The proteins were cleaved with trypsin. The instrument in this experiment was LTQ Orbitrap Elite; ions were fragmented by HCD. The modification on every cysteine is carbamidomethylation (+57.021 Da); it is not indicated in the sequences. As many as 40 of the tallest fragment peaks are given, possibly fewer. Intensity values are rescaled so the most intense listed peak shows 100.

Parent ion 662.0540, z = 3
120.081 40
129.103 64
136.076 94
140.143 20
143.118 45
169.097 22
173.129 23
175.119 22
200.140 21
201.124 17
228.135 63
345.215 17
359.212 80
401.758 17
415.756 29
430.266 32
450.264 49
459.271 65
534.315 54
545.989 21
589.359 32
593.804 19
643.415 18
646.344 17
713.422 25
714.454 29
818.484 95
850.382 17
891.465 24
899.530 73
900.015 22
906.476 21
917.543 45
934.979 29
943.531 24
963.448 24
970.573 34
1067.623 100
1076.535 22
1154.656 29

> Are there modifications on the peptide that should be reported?
Modifications to report: none.

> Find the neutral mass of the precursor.
1983.140 Da, which is the difference m/z − 1.00728 multiplied by 3.

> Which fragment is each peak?
| m/z | ion |
|---|---|
| 175.119 | y1+ |
| 643.415 | y5+ |
| 714.454 | y6+ |
| 899.530 | y8+ |
| 450.264 | y8++ |
| 970.573 | y9+ |
| 1067.623 | y10+ |
| 534.315 | y10++ |
| 1154.656 | y11+ |
| 589.359 | b5+ |
| 359.212 | b6++ |
| 415.756 | b7++ |
| 917.543 | b8+ |
| 459.271 | b8++ |
| 169.097 | int(PA) |
| 173.129 | int(LS-CO) |
| 201.124 | int(LS) |

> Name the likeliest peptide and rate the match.
VVRPHQLSPAGQAELLLR (prob. 0.99)